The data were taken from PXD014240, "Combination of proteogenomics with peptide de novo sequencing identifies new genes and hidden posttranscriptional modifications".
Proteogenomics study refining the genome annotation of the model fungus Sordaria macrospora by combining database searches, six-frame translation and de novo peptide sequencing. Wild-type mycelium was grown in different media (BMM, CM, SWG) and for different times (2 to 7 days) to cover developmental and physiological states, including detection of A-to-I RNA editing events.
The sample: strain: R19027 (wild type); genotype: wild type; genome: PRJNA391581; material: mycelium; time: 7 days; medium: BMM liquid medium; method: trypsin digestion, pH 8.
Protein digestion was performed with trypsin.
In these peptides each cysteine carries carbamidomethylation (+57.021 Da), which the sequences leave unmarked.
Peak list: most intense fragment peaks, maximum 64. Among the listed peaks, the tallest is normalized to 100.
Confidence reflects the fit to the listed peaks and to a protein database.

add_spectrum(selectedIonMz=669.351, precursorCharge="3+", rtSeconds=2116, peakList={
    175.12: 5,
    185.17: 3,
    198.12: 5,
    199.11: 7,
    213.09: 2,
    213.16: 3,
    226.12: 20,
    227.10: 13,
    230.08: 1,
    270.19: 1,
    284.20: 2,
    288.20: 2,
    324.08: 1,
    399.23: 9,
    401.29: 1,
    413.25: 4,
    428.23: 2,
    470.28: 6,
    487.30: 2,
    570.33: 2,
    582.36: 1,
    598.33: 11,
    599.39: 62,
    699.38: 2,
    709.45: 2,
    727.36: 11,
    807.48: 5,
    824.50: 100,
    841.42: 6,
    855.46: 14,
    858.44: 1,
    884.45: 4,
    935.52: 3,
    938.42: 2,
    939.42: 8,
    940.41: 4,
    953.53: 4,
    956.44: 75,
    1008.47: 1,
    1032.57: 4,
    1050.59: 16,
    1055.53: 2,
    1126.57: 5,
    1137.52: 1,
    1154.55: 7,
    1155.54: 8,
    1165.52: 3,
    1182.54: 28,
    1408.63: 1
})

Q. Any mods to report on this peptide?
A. Nope.

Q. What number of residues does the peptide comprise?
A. It has 17 residues.

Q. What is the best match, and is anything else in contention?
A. RLEAQENDPEPQPTLIR (99%)

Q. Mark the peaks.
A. y7 at 824.50, b8 at 956.44, y5 at 599.39, b10 at 1182.54, int. PQ at 226.12, y9 at 1050.59, int. PE at 227.10, b5 at 598.33, b3 at 399.23, b8-NH3 at 939.42, int. PT at 199.11, a10 at 1154.55, b4 at 470.28, b7 at 841.42, y1 at 175.12, y7-NH3 at 807.48, int. PQ-CO at 198.12, y8 at 953.53, b10-NH3 at 1165.52, y2 at 288.20, b8-H2O at 938.42, a5 at 570.33, int. DP at 213.09, int. ND at 230.08, b2 at 270.19, y5-NH3 at 582.36, y3 at 401.29

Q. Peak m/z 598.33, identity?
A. m/z 598.33 = b5; the first 5 residues (RLEAQ), charge 1+.

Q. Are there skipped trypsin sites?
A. 1, namely after R1.

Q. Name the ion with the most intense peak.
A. For m/z 824.50, the assignment is y7: the last 7 residues (PQPTLIR), charge 1+.

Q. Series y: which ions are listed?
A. y1, y2, y3, y5, y7, y8 and y9.